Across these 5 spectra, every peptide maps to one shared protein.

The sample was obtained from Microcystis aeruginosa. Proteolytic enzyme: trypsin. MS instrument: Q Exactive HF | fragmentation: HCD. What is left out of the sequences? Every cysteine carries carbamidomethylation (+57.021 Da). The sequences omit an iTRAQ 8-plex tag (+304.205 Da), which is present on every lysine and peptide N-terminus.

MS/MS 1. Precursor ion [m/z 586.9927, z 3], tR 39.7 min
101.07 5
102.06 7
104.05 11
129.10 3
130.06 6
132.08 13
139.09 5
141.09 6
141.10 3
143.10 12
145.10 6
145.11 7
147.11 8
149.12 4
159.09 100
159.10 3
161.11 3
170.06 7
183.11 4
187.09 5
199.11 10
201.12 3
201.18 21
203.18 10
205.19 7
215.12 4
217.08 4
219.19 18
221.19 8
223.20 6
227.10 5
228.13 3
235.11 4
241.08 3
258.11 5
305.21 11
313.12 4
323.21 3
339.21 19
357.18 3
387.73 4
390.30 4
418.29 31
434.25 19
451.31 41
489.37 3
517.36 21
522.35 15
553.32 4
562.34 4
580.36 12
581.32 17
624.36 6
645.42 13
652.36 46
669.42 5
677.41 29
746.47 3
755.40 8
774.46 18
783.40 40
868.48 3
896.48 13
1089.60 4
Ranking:
1) EFAMLWPEK	almost certain, 99%
Assignments: {"102.06": "Imm-E", "104.05": "Imm-M", "159.09": "Imm-W", "199.11": "int(PE-CO)", "227.10": "int(PE)", "305.21": "whole tag", "339.21": "y3++", "434.25": "b1", "451.31": "y1", "553.32": "a2", "562.34": "y2-H2O", "580.36": "y2", "581.32": "b2", "624.36": "a3", "652.36": "b3", "677.41": "y3", "755.40": "a4", "783.40": "b4", "896.48": "b5", "1089.60": "y6-H2O"}

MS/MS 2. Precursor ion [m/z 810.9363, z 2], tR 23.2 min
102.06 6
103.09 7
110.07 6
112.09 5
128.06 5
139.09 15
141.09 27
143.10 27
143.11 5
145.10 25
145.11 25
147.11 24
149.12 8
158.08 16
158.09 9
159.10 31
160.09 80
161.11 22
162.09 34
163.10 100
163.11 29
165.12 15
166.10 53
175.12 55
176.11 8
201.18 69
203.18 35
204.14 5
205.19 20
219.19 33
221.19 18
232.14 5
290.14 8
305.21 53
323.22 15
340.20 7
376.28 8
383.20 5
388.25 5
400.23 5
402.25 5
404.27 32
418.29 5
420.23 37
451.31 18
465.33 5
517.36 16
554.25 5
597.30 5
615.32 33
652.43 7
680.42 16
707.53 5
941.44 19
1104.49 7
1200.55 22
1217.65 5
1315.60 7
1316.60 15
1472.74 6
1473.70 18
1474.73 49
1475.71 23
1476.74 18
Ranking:
1) VLYPNDNTPAGR	almost certain, 99%
Assignments: {"112.09": "Imm-R-NH3", "158.09": "y1-NH3", "175.12": "y1", "232.14": "y2", "305.21": "whole tag", "376.28": "a1", "383.20": "y4-NH3", "400.23": "y4", "404.27": "b1", "517.36": "b2", "597.30": "y6-H2O", "615.32": "y6", "652.43": "a3", "680.42": "b3", "941.44": "y9", "1104.49": "y10", "1200.55": "y11-NH3"}

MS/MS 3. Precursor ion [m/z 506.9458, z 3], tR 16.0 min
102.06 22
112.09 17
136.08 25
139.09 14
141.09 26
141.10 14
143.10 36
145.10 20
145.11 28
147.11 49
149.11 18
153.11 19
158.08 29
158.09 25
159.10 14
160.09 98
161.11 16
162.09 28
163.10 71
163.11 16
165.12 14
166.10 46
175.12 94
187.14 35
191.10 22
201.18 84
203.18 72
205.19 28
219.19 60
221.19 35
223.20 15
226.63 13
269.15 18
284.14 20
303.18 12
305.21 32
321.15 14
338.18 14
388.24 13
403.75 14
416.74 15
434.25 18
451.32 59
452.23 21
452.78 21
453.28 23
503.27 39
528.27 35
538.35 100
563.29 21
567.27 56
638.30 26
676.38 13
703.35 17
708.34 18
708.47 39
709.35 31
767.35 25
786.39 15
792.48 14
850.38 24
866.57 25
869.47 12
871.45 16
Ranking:
1) M[Oxidation]DAETISK	almost certain, 99%
Assignments: {"102.06": "Imm-E", "305.21": "whole tag", "451.32": "y1", "503.27": "b2-CH4SO", "538.35": "y2", "567.27": "b2", "638.30": "b3", "703.35": "b4-CH4SO", "767.35": "b4", "850.38": "b5-H2O"}

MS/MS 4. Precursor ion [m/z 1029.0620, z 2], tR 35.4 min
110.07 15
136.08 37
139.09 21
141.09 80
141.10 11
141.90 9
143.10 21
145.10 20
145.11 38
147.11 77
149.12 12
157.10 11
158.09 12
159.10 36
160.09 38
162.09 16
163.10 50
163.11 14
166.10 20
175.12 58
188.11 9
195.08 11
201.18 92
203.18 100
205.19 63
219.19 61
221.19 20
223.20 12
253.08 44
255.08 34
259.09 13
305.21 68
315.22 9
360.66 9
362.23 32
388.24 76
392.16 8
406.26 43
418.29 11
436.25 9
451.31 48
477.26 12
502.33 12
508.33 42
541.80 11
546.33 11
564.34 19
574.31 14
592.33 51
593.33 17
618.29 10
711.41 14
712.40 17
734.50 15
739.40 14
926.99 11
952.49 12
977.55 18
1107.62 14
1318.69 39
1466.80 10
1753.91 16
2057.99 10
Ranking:
1) TWFPDNEELLGK	almost certain, 99%
Assignments: {"305.21": "whole tag", "406.26": "b1", "451.31": "y1", "508.33": "y2", "564.34": "a2", "592.33": "b2", "711.41": "a3", "734.50": "y4", "739.40": "b3", "1318.69": "y9"}

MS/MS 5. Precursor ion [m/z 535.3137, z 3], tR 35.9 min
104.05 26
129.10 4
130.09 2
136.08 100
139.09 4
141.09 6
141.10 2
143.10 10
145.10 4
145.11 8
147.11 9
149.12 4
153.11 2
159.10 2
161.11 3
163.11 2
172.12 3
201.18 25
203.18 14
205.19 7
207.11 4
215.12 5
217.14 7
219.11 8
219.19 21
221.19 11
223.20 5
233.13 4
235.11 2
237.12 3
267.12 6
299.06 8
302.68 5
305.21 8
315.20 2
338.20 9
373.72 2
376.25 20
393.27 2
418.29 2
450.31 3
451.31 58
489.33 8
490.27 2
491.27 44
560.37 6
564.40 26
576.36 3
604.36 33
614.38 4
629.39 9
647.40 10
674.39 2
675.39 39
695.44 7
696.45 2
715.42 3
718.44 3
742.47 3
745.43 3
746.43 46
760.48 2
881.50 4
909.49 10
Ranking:
1) ADLAAYMLK	almost certain, 99%
Assignments: {"104.05": "Imm-M", "136.08": "Imm-Y", "207.11": "int(AY-CO)", "235.11": "int(AY)", "305.21": "whole tag", "376.25": "b1", "451.31": "y1", "491.27": "b2", "564.40": "y2", "576.36": "a3", "604.36": "b3", "647.40": "a4", "675.39": "b4", "695.44": "y3", "718.44": "a5", "746.43": "b5", "881.50": "a6", "909.49": "b6"}

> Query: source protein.
Alpha-1,4 glucan phosphorylase (MAE_20180, B0JXL3).

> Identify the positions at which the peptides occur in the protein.
MDAETISK (280-287), VLYPNDNTPAGR (288-299), TWFPDNEELLGK (418-429), EFAMLWPEK (474-482), ADLAAYMLK (547-555).

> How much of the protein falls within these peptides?
50 of 840 residues, which is 6%.